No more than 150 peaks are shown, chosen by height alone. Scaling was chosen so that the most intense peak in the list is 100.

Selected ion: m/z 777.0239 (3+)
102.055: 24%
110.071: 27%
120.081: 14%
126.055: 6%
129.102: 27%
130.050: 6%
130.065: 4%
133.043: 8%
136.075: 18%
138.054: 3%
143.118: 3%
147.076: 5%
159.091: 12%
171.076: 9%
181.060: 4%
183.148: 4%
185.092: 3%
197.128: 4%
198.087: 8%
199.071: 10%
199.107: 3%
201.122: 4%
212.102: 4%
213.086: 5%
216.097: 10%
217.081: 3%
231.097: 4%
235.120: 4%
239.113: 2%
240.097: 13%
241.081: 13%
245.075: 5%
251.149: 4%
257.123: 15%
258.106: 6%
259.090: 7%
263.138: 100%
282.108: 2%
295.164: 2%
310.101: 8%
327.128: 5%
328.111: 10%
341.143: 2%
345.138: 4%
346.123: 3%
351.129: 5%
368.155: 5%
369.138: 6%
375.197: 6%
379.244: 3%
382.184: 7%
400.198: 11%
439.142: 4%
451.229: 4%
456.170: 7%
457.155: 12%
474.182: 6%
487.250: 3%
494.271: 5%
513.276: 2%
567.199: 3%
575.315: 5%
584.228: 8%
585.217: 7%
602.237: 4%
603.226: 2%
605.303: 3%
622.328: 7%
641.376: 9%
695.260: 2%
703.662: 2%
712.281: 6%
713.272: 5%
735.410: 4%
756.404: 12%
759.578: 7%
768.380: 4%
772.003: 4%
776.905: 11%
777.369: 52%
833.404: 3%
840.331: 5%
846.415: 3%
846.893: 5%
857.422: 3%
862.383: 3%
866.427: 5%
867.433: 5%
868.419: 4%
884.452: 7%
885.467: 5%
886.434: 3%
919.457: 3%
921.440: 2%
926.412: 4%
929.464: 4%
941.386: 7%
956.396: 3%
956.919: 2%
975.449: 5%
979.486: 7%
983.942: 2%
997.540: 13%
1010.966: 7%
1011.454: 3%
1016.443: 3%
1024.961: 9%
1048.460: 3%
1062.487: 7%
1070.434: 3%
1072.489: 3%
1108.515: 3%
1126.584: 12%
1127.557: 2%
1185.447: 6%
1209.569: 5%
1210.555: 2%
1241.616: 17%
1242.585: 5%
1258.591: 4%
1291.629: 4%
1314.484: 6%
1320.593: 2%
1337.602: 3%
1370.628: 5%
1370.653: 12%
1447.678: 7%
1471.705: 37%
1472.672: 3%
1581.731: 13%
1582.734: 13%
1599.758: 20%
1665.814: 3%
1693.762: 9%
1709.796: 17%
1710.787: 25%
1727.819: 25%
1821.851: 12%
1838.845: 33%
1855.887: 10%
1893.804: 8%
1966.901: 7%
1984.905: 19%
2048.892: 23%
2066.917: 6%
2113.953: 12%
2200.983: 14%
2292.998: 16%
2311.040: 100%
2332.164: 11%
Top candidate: QSEEQQQTEDELQDKIHPF
How sure: 0.99
Modifications: none; Theoretical neutral mass: 2328.0506 Da; Cleavages seen: 17 of 18; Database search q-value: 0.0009; Protein's organism: Bos taurus; Order not fixed by the main ion series: P18-F19
Labelled peaks: 263.14 [y(2)], 1471.71 [y(12)], 1838.85 [y(15)-NH3], 110.07 [imm(H)], 1710.79 [y(14)-NH3], 1727.82 [y(14)], 102.06 [imm(E)], 2048.89 [b(17)-H2O], 1599.76 [y(13)], 1984.91 [y(16)], 1709.80 [y(14)-H2O], 1241.62 [y(10)], 257.12 [QQ internal], 2200.98 [y(18)], 120.08 [imm(F)], 1581.73 [y(13)-H2O], 240.10 [EQ-H2O internal], 1582.73 [y(13)-H2O isotope], 241.08 [EE-H2O internal], 997.54 [y(8)], 2113.95 [y(17)], 756.40 [y(6)], 457.16 [b(4)-NH3], 1126.58 [y(9)], 1370.65 [y(11)], 400.20 [y(3)], 328.11 [b(3)-NH3], 199.07 [b(2)-NH3], 1855.89 [y(15)], 216.10 [b(2)], 1024.96 [b(17)-H2O 2+], 641.38 [y(5)], 584.23 [b(5)-H2O], 198.09 [b(2)-H2O], 259.09 [EE internal], 884.45 [y(7)], 456.17 [b(4)-H2O], 585.22 [b(5)-NH3], 382.18 [y(3)-H2O], 1966.90 [y(16)-H2O], 941.39 [b(8)-H2O], 712.28 [b(6)-H2O], 1185.45 [b(10)-H2O], 1314.48 [b(11)-H2O], 258.11 [EQ internal], 474.18 [b(4)], 2066.92 [b(17)], 867.43 [y(7)-NH3], 494.27 [DKIH internal], 245.08 [ED internal], 713.27 [b(6)-NH3], 327.13 [b(3)-H2O], 213.09 [TE-H2O internal], 345.14 [b(3)], 231.10 [TE internal], 602.24 [b(5)], 235.12 [HP internal], 251.15 [IH internal], 346.12 [SEE internal], 217.08 [SE internal], 379.24 [KIH internal], 1070.43 [b(9)-H2O], 956.92 [b(16)-NH3 2+], 983.94 [y(16)-H2O 2+], 513.28 [y(4)]

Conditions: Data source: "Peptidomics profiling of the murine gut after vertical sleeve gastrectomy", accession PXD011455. The sample material stems from Mus musculus. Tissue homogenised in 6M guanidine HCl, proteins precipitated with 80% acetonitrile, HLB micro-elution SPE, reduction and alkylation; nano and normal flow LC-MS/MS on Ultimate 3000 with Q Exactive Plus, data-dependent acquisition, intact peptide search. The sample: extract: 80% acetonitrile supernatant, HLB solid phase extraction, reduced and alkylated peptides. There was no protease digestion in this experiment.